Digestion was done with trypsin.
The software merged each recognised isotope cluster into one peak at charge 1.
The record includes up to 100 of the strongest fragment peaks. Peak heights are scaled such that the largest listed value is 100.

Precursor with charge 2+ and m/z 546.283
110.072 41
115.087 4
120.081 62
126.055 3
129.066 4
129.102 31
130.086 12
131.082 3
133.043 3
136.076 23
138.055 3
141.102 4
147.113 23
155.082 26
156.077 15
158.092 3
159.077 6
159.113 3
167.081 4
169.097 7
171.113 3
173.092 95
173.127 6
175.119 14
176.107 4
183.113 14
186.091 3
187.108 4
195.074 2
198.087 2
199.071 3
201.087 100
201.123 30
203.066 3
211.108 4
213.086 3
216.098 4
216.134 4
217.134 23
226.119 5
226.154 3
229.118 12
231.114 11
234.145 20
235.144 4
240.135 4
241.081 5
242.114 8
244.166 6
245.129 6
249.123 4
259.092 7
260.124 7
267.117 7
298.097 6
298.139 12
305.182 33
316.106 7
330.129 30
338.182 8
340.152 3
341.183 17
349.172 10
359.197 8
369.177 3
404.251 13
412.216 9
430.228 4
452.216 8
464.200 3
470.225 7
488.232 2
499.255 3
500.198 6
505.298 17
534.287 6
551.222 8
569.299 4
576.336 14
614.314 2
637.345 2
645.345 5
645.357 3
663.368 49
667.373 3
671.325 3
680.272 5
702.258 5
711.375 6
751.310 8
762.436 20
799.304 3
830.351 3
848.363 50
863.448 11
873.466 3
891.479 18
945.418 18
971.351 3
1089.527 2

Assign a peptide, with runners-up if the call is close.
{"AEEVSATVASK": "99%"}

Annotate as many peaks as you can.
| m/z | ion |
|---|---|
| 129.10 | y1-H2O |
| 130.09 | y1-NH3 |
| 147.11 | y1 |
| 173.09 | a2 |
| 201.09 | b2 |
| 216.13 | y2-H2O |
| 234.15 | y2 |
| 242.11 | int. SAT-H2O |
| 260.12 | int. SAT |
| 305.18 | y3 |
| 330.13 | b3 |
| 404.25 | y4 |
| 505.30 | y5 |
| 576.34 | y6 |
| 645.36 | y7-H2O |
| 663.37 | y7 |
| 762.44 | y8 |
| 873.47 | y9-H2O |
| 891.48 | y9 |